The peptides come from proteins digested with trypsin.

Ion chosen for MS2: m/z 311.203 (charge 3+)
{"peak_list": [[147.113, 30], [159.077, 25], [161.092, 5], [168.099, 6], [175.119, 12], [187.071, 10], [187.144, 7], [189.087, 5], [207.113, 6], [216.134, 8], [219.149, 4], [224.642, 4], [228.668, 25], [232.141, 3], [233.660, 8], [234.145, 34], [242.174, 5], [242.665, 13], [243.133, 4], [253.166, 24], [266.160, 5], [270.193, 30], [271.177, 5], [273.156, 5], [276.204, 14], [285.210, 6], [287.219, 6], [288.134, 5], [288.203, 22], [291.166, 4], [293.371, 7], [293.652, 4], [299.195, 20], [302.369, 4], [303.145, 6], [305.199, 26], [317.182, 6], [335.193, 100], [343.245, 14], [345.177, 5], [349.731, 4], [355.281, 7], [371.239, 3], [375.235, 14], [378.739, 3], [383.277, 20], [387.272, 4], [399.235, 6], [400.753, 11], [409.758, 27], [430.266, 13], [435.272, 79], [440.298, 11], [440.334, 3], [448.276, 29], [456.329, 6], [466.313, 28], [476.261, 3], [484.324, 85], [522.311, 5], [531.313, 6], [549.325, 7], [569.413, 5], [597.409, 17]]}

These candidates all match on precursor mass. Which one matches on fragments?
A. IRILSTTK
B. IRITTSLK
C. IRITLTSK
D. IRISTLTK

Candidate C: IRITLTSK.

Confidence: 0.99
Annotated peaks: 147.113 y1 | 234.145 y2 | 335.193 y3 | 168.099 y3++ | 448.276 y4 | 224.642 y4++ | 549.325 y5 | 409.758 y7++ | 270.193 b2 | 383.277 b3 | 484.324 b4 | 242.665 b4++ | 597.409 b5 | 349.731 b6++ | 216.134 y2-H2O | 317.182 y3-H2O | 430.266 y4-H2O | 531.313 y5-H2O | 266.160 y5-H2O++ | 400.753 y7-H2O++ | 253.166 b2-NH3 | 466.313 b4-H2O | 233.660 b4-H2O++ | 355.281 a3 | 456.329 a4 | 569.413 a5 | 305.199 p-H2O+++ | 161.092 int. TS-CO | 189.087 int. TS | 371.239 int. RIT